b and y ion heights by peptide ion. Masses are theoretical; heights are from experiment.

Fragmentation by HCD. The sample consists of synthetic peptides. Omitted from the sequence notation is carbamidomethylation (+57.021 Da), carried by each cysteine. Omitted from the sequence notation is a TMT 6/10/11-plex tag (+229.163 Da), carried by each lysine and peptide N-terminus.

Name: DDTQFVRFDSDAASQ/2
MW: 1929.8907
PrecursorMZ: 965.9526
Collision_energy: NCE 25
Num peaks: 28
147.076 5 y1
234.108 10 y2
305.146 2 y3
345.197 13 b1
376.183 2 y4
460.224 35 b2
546.288 3 b7^2
561.272 2 b3
578.242 5 y6
619.822 2 b8^2
677.335 60 b9^2
689.330 4 b4
720.852 2 b10^2
778.365 100 b11^2
813.883 13 b12^2
836.399 3 b5
840.337 1 y8
849.402 30 b13^2
892.918 34 b14^2
935.467 9 b6
996.438 4 y9
1091.568 2 b7
1242.575 2 y11
1353.664 4 b9
1471.681 13 y13
1555.723 1 b11
1586.708 4 y14
1626.760 1 b12

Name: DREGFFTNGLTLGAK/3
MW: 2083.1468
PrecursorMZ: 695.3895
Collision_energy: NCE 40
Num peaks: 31
251.153 3 b2^2
315.674 2 b3^2
344.185 2 b4^2
345.197 11 b1
376.276 48 y1
417.719 5 b5^2
447.313 22 y2
491.253 6 b6^2
501.298 3 b2
504.334 100 y3
541.777 9 b7^2
598.799 36 b8^2
617.418 38 y4
627.309 57 b9^2
630.341 3 b3
683.851 15 b10^2
687.362 2 b4
718.466 35 y5
734.375 8 b11^2
819.428 3 b13^2
831.550 3 y6
834.431 6 b5
854.946 1 b14^2
870.486 2 y14^2
888.572 5 y7
981.499 5 b6
1002.615 2 y8
1082.547 3 b7
1196.590 5 b8
1253.611 13 b9
1366.695 2 b10

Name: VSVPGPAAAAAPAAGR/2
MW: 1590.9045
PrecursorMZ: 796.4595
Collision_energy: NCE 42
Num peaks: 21
175.119 13 y1
232.140 3 y2
303.178 3 y3
329.239 48 b1
374.215 1 y4
416.271 100 b2
471.267 17 y5
515.339 20 b3
542.305 7 y6
613.342 5 y7
669.413 6 b5
684.379 6 y8
755.416 5 y9
826.453 2 y10
837.503 1 b7
908.540 1 b8
923.506 4 y11
980.527 5 y12
1077.580 27 y13
1176.648 2 y14
1263.680 5 y15

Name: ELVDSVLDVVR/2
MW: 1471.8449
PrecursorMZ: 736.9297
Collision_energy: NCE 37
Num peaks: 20
175.119 57 y1
274.187 8 y2
359.213 57 b1
373.256 100 y3
472.297 38 b2
488.283 8 y4
571.365 24 b3
601.367 5 y5
686.392 57 b4
700.435 5 y6
773.424 30 b5
787.467 62 y7
872.493 27 b6
902.494 16 y8
985.577 8 b7
1001.563 16 y9
1100.604 57 b8
1114.647 22 y10
1199.672 8 b9
1298.740 8 b10

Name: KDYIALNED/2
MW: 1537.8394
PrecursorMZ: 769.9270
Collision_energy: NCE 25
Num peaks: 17
263.087 3 y2
377.130 12 y3
489.805 27 b4^2
490.214 5 y4
525.323 45 b5^2
561.251 5 y5
581.865 63 b6^2
587.428 3 b1
638.887 64 b7^2
702.455 18 b2
703.408 100 b8^2
837.399 5 y7
865.518 3 b3
978.602 8 b4
1049.640 9 b5
1162.724 9 b6
1276.767 2 b7